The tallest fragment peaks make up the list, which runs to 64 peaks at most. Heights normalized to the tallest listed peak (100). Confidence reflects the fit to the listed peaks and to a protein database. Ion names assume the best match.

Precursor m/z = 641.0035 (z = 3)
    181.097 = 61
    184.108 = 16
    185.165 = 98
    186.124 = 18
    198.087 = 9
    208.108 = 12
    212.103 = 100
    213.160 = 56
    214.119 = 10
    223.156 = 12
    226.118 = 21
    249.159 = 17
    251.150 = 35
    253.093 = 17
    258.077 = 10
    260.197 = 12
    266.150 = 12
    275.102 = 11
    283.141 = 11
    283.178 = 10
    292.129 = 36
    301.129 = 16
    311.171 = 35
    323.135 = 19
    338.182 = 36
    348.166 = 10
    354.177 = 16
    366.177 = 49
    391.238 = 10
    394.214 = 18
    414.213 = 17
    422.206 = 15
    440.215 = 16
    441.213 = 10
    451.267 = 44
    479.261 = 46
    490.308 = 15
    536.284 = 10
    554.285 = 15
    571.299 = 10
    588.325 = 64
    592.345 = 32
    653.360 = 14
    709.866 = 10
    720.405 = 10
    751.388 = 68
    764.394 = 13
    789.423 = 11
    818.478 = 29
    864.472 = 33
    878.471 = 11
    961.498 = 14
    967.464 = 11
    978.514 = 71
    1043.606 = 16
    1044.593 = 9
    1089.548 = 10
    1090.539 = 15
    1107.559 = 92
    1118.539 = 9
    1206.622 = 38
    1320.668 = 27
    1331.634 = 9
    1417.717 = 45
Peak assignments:
mz,ion
184.11,internal PN-CO
185.17,a_2
186.12,internal NV-CO
212.10,internal PN
213.16,b_2
214.12,internal NV
226.12,internal QP
292.13,internal YQ
301.13,internal YH
311.17,internal PNV
338.18,y_2
414.21,internal LYH
440.22,internal PNVE
451.27,y_3
554.29,y_8(2+)
571.30,y_4-NH3
588.33,y_4
751.39,y_5
764.39,y_12-H2O(2+)
864.47,y_6
978.51,y_7
1089.55,y_8-H2O
1090.54,y_8-NH3
1107.56,y_8
1206.62,y_9
1320.67,y_10
1417.72,y_11
Peptide: VLYQPNVENLYHIYR
Confidence: 99%
Mods: none
Precursor error: -0.4 ppm
Backbone bonds with an ion: 11 of 14
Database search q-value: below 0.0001
Source protein: Prohibitin (LMXM_34_0070, E9B5P5)
Protein's organism: Leishmania mexicana
Likely interfering peptide: LHDLLQSAPQGASIVMIK [z=3] - b_2 251.15, y_2 260.20, b_3 366.18, y_3 391.24, b_4 479.26, y_4 490.31, b_5 592.35, b_6 720.41, y_8 818.48, b_8 878.47

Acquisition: Sample source (organism): Leishmania mexicana MHOM/GT/2001/U1103. Sample conditions: strain: MHOM/GT/2001/U1103 Cas9 T7; material: flagellar skeletons (axonemes) of promastigotes; genotype: parental (Cas9 T7); extract: detergent- and salt-insoluble flagellar skeleton fraction. Protease: trypsin. Fragmentation: HCD; instrument: Q Exactive.